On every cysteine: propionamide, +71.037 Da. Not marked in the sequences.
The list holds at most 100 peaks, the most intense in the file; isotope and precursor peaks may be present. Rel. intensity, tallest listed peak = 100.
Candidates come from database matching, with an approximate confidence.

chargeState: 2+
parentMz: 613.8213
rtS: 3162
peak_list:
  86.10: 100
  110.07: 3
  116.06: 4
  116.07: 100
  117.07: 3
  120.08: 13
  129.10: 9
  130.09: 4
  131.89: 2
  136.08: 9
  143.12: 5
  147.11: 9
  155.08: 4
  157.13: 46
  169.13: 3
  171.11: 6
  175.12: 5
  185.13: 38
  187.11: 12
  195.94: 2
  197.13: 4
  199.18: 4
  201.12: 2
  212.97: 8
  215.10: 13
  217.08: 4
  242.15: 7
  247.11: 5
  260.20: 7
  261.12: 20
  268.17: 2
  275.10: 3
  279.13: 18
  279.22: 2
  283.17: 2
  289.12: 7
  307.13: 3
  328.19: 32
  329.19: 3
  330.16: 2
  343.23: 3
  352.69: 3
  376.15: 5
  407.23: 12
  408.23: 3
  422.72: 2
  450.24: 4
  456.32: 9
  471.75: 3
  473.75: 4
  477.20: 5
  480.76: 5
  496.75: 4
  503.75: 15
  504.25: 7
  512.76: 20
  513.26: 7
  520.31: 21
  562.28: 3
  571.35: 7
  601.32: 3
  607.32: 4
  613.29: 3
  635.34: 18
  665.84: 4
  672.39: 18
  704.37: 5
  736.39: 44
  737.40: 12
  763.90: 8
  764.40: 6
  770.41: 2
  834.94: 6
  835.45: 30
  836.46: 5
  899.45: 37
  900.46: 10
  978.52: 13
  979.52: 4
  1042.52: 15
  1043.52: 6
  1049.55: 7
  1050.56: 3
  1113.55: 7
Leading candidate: LAE[Methyl]YTDLM[Oxidation]LK [highly likely]
Formula: C55H91N11O18S; Precursor mass error: +1.3 ppm; Matched intensity: 71%; Protein match: Calbindin (CALB1, P04467); Organism: Bos taurus; Measured neutral mass: 1225.628 Da
Fragment annotation: 86.10 is immonium L/I, 129.10 is y1-H2O, 130.09 is y1-NH3, 136.08 is immonium Y, 147.11 is y1, 157.13 is a2, 185.13 is b2, 187.11 is internal AE[Methyl]-CO, 215.10 is internal AE[Methyl], 217.08 is internal TD, 260.20 is y2, 261.12 is internal LM[Oxidation], 279.13 is internal E[Methyl]Y-CO, 289.12 is internal E[Methyl]Y-H2O, 307.13 is internal E[Methyl]Y, 328.19 is b3, 329.19 is b3 13C, 330.16 is internal TDL, 343.23 is y3-CH4SO, 376.15 is internal DLM[Oxidation], 407.23 is y3, 408.23 is y3 13C, 450.24 is y7^2+, 456.32 is y4-CH4SO, 477.20 is internal TDLM[Oxidation], 512.76 is y8-H2O^2+, 513.26 is y8-H2O^2+ 13C, 520.31 is y4, 571.35 is y5-CH4SO, 635.34 is y5, 672.39 is y6-CH4SO, 736.39 is y6, 737.40 is y6 13C, 835.45 is y7-CH4SO, 836.46 is y7-CH4SO 13C, 899.45 is y7, 900.46 is y7 13C, 978.52 is y8-CH4SO, 979.52 is y8-CH4SO 13C, 1042.52 is y8, 1043.52 is y8 13C, 1049.55 is y9-CH4SO, 1050.56 is y9-CH4SO 13C, 1113.55 is y9

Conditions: The biological source of the sample is Bos taurus. Experimental condition: strain: German Holstein; material: kidney cortex and medulla; medium: total mixed ration, 15% crude protein. The protease used was trypsin. Instrument used: Q Exactive HF.